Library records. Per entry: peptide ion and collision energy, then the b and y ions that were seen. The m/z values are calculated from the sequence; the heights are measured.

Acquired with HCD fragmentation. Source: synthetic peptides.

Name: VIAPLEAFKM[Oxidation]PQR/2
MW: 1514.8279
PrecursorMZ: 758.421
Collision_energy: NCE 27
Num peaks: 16
175.119 3 y1
213.160 22 b2
284.197 9 b3
400.230 9 y3
511.758 3 y8^2+
547.266 6 y4
616.826 100 y10^2+
652.345 59 y11^2+
675.361 6 y5
694.413 3 b7
708.887 6 y12^2+
822.429 6 y6
893.466 9 y7
1022.509 6 y8
1232.646 22 y10
1303.683 9 y11

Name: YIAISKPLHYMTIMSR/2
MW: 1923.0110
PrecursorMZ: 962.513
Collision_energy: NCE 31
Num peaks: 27
175.119 3 y1
262.151 1 y2
277.155 31 b2
348.192 45 b3
393.191 2 y3
461.276 4 b4
506.276 2 y4
519.747 4 y8^2+
548.308 2 b5
607.323 3 y5
624.815 9 y10^2+
676.403 1 b6
688.862 9 y11^2+
732.379 8 y12^2+
738.364 5 y6
788.921 6 y13^2+
824.439 12 y14^2+
880.981 3 y15^2+
901.427 11 y7
1023.599 2 b9
1038.486 12 y8
1151.570 4 y9
1248.623 100 y10
1376.718 9 y11
1463.750 27 y12
1576.834 4 y13
1647.871 7 y14

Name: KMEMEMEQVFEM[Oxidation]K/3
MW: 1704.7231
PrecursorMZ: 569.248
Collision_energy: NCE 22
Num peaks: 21
147.113 8 y1
285.633 6 y4^2+
294.148 9 y2
325.138 3 b5^2+
335.167 9 y5^2+
389.185 4 b3
399.197 4 y6^2+
423.191 12 y3
455.179 16 b7^2+
519.209 19 b8^2+
520.226 11 b4
529.238 5 y8^2+
570.259 100 y4
649.268 41 b5
669.328 52 y5
780.309 42 b6
797.386 26 y6
909.352 20 b7
926.429 8 y7
1037.410 30 b8
1136.479 7 b9

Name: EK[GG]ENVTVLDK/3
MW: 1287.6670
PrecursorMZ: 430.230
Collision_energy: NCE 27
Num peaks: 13
147.113 18 y1
237.650 4 y4^2+
262.140 42 y2
288.174 8 y5^2+
372.188 7 b2
375.224 72 y3
474.292 71 y4
501.230 5 b3
575.340 100 y5
615.273 22 b4
674.408 6 y6
714.342 16 b5
815.389 2 b6

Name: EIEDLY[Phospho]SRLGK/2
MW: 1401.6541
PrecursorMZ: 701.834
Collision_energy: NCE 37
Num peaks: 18
147.113 14 y1
204.134 18 y2
243.134 35 b2
317.218 11 y3
372.177 3 b3
402.194 9 y6^2+
458.736 27 y7^2+
473.319 12 y4
487.203 7 b4
516.250 17 y8^2+
560.352 72 y5
580.771 12 y9^2+
637.313 3 y10^2+
803.381 100 y6
916.465 69 y7
1031.492 77 y8
1160.535 52 y9
1256.556 2 b10

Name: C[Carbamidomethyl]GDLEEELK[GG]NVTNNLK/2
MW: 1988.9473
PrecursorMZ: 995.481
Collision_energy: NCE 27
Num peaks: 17
147.113 13 y1
333.086 67 b3
488.283 34 y4
575.213 36 b5
589.330 86 y5
704.256 35 b6
802.442 100 y7
833.298 40 b7
922.428 17 b15^2+
946.382 36 b8
1044.580 78 y8
1157.664 44 y9
1188.520 43 b9
1286.706 53 y10
1401.631 30 b11
1415.749 66 y11
1544.792 41 y12